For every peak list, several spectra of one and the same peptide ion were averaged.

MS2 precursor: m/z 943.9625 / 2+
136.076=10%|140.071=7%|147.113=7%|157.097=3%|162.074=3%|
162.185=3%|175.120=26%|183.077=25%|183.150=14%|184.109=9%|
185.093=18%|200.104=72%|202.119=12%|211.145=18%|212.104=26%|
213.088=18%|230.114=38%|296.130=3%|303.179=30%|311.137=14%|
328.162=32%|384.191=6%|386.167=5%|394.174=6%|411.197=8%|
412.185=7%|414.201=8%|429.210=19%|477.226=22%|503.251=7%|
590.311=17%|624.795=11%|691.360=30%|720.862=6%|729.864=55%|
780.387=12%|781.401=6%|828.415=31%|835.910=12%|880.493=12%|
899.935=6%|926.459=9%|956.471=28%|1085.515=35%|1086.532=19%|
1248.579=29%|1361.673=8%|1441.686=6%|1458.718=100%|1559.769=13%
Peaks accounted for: 136.076 imm Y; 175.120 y1; 183.077 b2-NH3; 183.150 PL-CO internal; 200.104 b2; 202.119 QT-CO internal; 211.145 PL internal; 212.104 QT-H2O internal; 230.114 QT internal; 303.179 y3; 311.137 b3-NH3; 328.162 b3; 411.197 b4-H2O; 412.185 b4-NH3; 429.210 b4; 477.226 y4; 503.251 PLYE internal; 590.311 y5; 624.795 y10^2; 691.360 y6; 720.862 y12-H2O^2; 729.864 y12^2; 780.387 y13^2; 828.415 y7; 835.910 y14-NH3^2; 899.935 y15-NH3^2; 956.471 y8; 1085.515 y9; 1086.532 y9 isotope; 1248.579 y10; 1361.673 y11; 1441.686 y12-NH3; 1458.718 y12; 1559.769 y13
Leading candidate: AQQTPLYEQHTLC[Propionamide]GAR
Estimated confidence: very high, 99%
Other candidates: n/a
Mods: propionamide on C13; Theoretical neutral mass: 1885.9105 Da; Share of listed intensity explained: 87%; Protein: Aminomethyltransferase (gcvT, P27248); Residues: 2-17; Species: Escherichia coli; Order taken from the database: A1-Q2, G14-A15

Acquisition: Taxon: Escherichia coli. Fragmentation = HCD.